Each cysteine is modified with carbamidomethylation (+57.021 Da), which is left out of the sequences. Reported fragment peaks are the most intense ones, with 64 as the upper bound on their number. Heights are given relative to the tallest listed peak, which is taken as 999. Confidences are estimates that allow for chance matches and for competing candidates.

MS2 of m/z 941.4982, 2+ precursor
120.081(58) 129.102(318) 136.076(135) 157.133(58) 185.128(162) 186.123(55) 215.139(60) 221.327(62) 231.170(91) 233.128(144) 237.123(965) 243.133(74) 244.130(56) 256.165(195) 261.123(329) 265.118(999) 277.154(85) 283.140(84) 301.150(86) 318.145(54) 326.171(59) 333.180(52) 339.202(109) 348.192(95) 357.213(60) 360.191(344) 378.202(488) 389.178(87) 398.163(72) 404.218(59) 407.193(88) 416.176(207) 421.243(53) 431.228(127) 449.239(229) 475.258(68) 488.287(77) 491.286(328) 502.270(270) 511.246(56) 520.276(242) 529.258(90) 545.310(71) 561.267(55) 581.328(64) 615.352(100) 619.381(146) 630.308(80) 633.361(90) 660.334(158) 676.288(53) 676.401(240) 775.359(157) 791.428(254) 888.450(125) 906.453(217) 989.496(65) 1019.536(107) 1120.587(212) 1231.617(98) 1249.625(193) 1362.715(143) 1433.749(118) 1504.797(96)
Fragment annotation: y2 +VI 231.170, y4 +PY 491.286, y5 +K 619.381, y6 +G 676.401, y7 +N[Deamidated] 791.428, y8 +D 906.453, y9 +L 1019.536, y10 +T 1120.587, y11 +E 1249.625, y12 +L 1362.715, y13 +A 1433.749, y14 +A 1504.797, b2 +TY 265.118, b3 +L 378.202, b4 +A 449.239, b5 +A 520.276, b6 +L 633.361, y8-H2O 888.450, y11-H2O 1231.617, b3-H2O 360.191, b4-H2O 431.228, b5-H2O 502.270, b6-H2O 615.352, a2 237.123, a4 421.243, internal LA-CO 157.133, internal LA 185.128, internal GK 186.123, internal TL 215.139, internal PY-CO 233.128, internal LE 243.133, internal LAA 256.165, internal PY 261.123, internal YL 277.154, internal N[Deamidated]GK 301.150, internal YLA 348.192, internal DN[Deamidated]GK 416.176, internal KPYV 488.287, imm. Y 136.076
Best hit: TYLAALETLDN[Deamidated]GKPYVI
Estimated confidence: secure, 99%
Other possibilities: none
Mods: deamidation on N11
Calculated mass: 1880.9771 Da
Mass error: +2.5 ppm
Matched intensity: 79%
Protein match: Aldehyde dehydrogenase, mitochondrial (ALDH2, P05091)
Order not shown by the fragments: T1-Y2, P14-Y15, V16-I17

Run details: Organism(s): Homo sapiens. Dissociation method: HCD.